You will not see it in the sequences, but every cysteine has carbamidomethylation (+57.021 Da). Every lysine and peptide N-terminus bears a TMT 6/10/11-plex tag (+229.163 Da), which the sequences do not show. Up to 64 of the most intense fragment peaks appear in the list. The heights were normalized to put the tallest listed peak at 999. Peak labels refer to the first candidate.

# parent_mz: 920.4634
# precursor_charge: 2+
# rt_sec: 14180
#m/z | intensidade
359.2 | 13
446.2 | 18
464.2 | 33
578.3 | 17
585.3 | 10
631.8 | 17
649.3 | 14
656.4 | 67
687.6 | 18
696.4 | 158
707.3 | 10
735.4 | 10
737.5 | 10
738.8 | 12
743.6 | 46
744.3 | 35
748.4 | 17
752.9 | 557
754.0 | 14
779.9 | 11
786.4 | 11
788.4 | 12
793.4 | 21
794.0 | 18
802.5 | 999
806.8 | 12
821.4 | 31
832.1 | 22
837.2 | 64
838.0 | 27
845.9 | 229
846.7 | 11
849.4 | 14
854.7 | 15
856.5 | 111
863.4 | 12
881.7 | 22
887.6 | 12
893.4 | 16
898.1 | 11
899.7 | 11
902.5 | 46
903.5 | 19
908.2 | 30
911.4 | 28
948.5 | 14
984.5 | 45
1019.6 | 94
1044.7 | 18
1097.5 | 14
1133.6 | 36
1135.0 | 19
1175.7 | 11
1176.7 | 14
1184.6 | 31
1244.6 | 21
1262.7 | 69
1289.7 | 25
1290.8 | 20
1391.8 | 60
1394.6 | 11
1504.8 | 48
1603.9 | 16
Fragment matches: b6 (856.5); b7 (1019.6); b9 (1262.7); b4 (656.4); b10 (1391.8); b11 (1504.8); b5 (743.6); y8 (984.5); b8 (1133.6); y10 (1184.6); y7 (821.4); precursor-H2O^2 (911.4); b9-H2O (1244.6)
Sequence: ESPLSLYNEELVSM
Match confidence: very strong, 99%
Other possibilities: none
Modified residues: only the fixed ones
Precursor error: -2.8 ppm
Matched intensity: 20%
Cleavages seen: 8 of 13
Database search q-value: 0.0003
Source protein: Argininosuccinate synthase (Ass1, P09034)
Protein positions: 364-377
Neutral mass: 1838.912 Da
Specificity: one end was not made by the enzyme
Residues the ladder does not order: E1-L4, V12-M14

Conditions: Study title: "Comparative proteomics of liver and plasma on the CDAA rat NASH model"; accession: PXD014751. Organism: Rattus norvegicus. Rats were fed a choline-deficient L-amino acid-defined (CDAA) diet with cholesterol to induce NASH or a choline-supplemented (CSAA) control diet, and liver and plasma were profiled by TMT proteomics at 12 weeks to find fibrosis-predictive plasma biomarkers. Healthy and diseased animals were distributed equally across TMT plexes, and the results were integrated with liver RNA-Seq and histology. Sample conditions: strain: Han Wistar (RjHan:WI); time: 12 weeks on diet; diet: CDAA and CSAA animals mixed in one TMT plex. Peptides were produced with trypsin as the protease. How were the spectra acquired? On Orbitrap Fusion Lumos, using CID. Fragments were measured at unit resolution, so match them within 0.5 m/z.